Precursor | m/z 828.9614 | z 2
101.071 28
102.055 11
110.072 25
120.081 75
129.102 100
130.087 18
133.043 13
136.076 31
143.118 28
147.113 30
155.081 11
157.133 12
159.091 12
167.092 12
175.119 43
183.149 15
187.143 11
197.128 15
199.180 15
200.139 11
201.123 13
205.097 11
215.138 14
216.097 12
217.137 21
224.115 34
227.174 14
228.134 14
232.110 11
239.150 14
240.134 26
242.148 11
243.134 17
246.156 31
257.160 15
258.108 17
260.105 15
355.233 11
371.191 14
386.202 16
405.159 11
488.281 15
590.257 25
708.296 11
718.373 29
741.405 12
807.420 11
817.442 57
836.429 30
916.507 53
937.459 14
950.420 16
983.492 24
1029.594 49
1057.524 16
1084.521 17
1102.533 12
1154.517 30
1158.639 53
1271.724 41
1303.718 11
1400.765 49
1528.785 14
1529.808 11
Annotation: 175.12 -> y1, 246.16 -> y2, 488.28 -> y4, 718.37 -> y6, 817.44 -> y7, 916.51 -> y8, 1029.59 -> y9, 1158.64 -> y10, 1271.72 -> y11, 1400.77 -> y12, 257.16 -> b2, 386.20 -> b3, 741.41 -> b6, 239.15 -> b2-H2O, 240.13 -> b2-NH3, 371.19 -> int QEL, 101.07 -> immonium Q, 102.06 -> immonium E
Putative peptide: KQELELVVTELEAR (confident, 99%)
PTMs: none; Precursor mass error: -0.7 ppm; Explained intensity: 38%; Cleavages seen: 10 of 13; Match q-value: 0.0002; From protein: Myosin-14 (Myh14, Q6URW6); Protein positions: 938-951; Neutral mass: 1655.908 Da

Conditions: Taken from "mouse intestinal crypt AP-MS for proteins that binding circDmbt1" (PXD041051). This sample is of Mus musculus origin. Peptides were produced with trypsin as the protease. Precursors were fragmented using HCD; instrument: Q Exactive.